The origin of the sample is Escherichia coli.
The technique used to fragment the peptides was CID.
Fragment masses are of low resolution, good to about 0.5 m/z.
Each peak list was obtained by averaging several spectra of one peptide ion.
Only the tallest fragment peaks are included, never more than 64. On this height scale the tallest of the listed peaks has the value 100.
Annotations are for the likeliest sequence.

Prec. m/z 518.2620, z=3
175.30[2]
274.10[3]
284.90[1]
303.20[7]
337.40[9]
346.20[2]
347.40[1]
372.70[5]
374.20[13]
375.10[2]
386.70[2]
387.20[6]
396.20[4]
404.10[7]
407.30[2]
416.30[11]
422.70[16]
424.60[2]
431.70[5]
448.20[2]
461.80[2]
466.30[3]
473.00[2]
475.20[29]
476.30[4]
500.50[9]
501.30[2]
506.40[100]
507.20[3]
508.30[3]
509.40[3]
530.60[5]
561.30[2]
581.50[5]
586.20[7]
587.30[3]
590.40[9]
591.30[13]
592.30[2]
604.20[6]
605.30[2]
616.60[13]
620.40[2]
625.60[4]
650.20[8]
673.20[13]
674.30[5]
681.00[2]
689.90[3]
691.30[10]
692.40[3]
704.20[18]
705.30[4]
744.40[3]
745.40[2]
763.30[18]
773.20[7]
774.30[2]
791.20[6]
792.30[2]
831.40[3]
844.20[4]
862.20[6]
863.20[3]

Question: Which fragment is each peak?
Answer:
  303.20 y2
  374.20 y3
  604.20 y5
  691.30 y6
  591.30 b6
  704.20 b7
  791.20 b8
  396.20 b8²⁺
  431.70 b9²⁺
  590.40 b12²⁺
  689.90 b14²⁺
  586.20 y5-H2O
  673.20 y6-H2O
  416.30 y8-H2O²⁺
  422.70 b9-H2O²⁺ or y12-H2O³⁺
  475.20 y4 or b10²⁺
  375.10 y3 M+1
  592.30 b6 M+1
  605.30 y5 M+1
  692.40 y6 M+1
  705.30 b7 M+1
  792.30 b8 M+1

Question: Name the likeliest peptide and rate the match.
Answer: Q[Gln->pyro-Glu]ASHLALSASETAQR
Estimated probability: 0.99
Competing matches: none close